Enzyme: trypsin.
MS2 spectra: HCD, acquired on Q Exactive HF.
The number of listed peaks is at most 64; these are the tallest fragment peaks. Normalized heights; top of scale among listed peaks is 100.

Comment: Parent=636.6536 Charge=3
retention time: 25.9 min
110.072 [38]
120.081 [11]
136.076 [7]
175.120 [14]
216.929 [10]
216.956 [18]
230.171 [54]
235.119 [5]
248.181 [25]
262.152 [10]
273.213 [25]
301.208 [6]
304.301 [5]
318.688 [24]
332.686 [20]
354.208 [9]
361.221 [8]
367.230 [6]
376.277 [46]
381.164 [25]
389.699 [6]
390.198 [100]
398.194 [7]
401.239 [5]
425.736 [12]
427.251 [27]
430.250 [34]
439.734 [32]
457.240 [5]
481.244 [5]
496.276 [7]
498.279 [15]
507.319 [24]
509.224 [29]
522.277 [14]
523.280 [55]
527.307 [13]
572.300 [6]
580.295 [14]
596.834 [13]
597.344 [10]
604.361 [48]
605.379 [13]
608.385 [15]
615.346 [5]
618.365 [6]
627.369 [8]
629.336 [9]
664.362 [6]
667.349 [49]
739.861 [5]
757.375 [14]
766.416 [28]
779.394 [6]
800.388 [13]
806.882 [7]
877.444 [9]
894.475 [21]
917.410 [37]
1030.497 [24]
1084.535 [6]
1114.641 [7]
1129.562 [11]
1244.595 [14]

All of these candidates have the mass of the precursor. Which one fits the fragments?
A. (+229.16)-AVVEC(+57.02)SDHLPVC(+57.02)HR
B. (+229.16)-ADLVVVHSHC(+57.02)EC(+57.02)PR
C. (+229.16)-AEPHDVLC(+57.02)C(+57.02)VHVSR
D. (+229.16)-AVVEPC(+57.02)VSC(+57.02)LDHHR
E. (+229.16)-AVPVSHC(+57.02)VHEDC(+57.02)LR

C

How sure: high
Explained peaks: b5^2 (390.198), whole tag (230.171), H immonium (110.072), y7 (917.410), b2 (430.250), b6^2 (439.734), a1 (273.213), y8 (1030.497), b4^2 (332.686), y4 (498.279), y1 (175.120), y10 (1244.595), y6 (757.375), b3 (527.307), y9 (1129.562), y5 (597.344), y2 (262.152), y3 (361.221), b7^2 (496.276), b5 (779.394), b1 (301.208), b4 (664.362), y12^2 (739.861)